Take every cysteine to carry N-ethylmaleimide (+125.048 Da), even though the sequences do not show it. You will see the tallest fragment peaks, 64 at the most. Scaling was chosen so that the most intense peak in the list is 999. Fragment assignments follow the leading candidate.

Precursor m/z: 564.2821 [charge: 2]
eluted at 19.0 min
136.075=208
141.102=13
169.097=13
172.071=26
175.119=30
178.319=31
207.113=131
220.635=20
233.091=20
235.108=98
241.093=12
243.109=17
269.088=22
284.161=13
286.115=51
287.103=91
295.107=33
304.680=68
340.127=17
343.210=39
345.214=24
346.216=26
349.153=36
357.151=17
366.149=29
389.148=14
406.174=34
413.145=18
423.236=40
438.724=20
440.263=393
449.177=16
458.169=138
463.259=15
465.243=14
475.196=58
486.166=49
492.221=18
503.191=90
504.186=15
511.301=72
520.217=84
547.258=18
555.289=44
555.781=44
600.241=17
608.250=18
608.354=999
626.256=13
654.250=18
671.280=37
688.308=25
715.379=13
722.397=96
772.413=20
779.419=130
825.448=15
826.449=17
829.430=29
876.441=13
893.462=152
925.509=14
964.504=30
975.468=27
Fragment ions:
| m/z | ion |
|---|---|
| 175.119 | y1 |
| 343.210 | y3 |
| 440.263 | y4 |
| 511.301 | y5 |
| 608.354 | y6 |
| 304.680 | y6 2+ |
| 722.397 | y7 |
| 779.419 | y8 |
| 893.462 | y9 |
| 964.504 | y10 |
| 235.108 | b2 |
| 349.153 | b3 |
| 406.174 | b4 |
| 520.217 | b5 |
| 688.308 | b7 |
| 423.236 | y4-NH3 |
| 876.441 | y9-NH3 |
| 438.724 | y9-NH3 2+ |
| 389.148 | b4-NH3 |
| 503.191 | b5-NH3 |
| 600.241 | b6-NH3 |
| 671.280 | b7-NH3 |
| 207.113 | a2 |
| 492.221 | a5 |
| 141.102 | PA-CO internal |
| 169.097 | PA internal |
| 172.071 | NG internal |
| 243.109 | ANG internal |
| 286.115 | NGN internal |
| 357.151 | ANGN internal |
| 136.075 | Imm-Y |
Best candidate: YANGNPAPPAR
Probability: 99%
Formula: C49H74N16O15; Matched intensity: 76%; Bonds covered: 9 of 10; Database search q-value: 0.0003; Observed mass: 1126.550 Da

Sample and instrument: Species in the dataset: Yarrowia lipolytica and Rhodotorula toruloides. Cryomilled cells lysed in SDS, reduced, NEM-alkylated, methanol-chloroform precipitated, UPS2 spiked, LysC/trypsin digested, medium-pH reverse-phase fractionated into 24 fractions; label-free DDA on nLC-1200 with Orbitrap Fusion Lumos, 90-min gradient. Experimental condition: strain: IFO0880; material: cells; method: label-free data-dependent acquisition, Orbitrap Fusion Lumos. Digestion: trypsin. Fragmentation | HCD.